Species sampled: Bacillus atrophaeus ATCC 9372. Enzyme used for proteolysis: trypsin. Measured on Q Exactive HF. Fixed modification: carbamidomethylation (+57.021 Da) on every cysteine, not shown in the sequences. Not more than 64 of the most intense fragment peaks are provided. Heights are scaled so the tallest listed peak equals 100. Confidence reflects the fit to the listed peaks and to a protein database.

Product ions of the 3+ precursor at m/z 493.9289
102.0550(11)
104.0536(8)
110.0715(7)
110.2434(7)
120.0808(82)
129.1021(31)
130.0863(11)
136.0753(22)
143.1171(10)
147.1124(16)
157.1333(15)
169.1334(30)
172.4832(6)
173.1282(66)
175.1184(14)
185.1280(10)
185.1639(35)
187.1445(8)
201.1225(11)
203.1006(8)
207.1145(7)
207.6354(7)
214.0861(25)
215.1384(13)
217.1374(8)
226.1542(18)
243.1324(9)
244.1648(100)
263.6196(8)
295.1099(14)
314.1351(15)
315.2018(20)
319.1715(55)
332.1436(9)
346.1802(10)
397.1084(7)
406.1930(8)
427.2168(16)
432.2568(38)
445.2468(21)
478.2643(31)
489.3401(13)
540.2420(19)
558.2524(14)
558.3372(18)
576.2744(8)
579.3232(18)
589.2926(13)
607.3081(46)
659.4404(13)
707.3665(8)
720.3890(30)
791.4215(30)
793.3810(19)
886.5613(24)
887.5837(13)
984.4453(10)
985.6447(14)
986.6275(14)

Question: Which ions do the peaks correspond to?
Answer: 102.0550 imm E, 104.0536 imm M, 129.1021 y1-18, 130.0863 y1-17, 136.0753 imm Y, 147.1124 y1, 217.1374 a2, 226.1542 y2-18, 244.1648 y2, 314.1351 internal TET-18, 315.2018 y3, 332.1436 internal TET, 346.1802 b3, 406.1930 internal LEY, 478.2643 y4, 558.2524 b5-18, 576.2744 b5, 589.2926 y5-18, 607.3081 y5, 720.3890 y6, 791.4215 y7

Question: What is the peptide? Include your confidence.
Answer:
#1 LMTETLALEYAPK	0.99

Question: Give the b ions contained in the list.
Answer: b3 and b5.

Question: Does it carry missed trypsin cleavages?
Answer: None.